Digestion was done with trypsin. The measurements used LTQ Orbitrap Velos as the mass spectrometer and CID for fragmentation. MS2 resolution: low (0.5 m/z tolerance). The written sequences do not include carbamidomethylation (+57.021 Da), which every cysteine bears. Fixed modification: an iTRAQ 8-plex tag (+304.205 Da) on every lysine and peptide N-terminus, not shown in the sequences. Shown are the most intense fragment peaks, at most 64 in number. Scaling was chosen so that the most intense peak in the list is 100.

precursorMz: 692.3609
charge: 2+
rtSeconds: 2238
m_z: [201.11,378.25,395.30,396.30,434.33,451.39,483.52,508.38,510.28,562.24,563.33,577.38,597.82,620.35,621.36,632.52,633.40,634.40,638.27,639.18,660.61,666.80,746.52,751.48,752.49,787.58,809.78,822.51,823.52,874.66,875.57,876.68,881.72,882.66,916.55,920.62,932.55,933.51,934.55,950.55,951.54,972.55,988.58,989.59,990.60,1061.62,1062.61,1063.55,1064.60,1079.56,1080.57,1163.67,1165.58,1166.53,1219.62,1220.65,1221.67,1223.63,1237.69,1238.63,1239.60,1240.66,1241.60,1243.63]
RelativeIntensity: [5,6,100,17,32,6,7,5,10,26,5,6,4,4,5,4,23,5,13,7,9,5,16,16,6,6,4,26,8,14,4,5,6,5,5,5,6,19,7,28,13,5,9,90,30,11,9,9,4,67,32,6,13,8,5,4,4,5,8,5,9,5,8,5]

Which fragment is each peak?
378.25: y3-NH3
395.30: y3
396.30: y3 iso1
434.33: b1
510.28: y4
562.24: b2
563.33: b2 iso1
620.35: y5-H2O
621.36: y5-NH3
633.40: b3
634.40: b3 iso1
638.27: y5
639.18: y5 iso1
746.52: b4
751.48: y6
752.49: y6 iso1
822.51: y7
823.52: y7 iso1
874.66: b5
875.57: b5 iso1
932.55: y8-H2O
933.51: y8-NH3
934.55: y8-NH3 iso1
950.55: y8
951.54: y8 iso1
972.55: b6-NH3
989.59: b6
990.60: b6 iso1

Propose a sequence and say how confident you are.
  EQALQDYGR: firm, 99%

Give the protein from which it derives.
Bridging integrator 3 (Bin3, Q68FW8, Rattus norvegicus), residues 129 to 137.

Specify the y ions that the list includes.
y3, y4, y5, y6, y7 and y8.

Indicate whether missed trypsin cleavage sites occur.
No missed sites.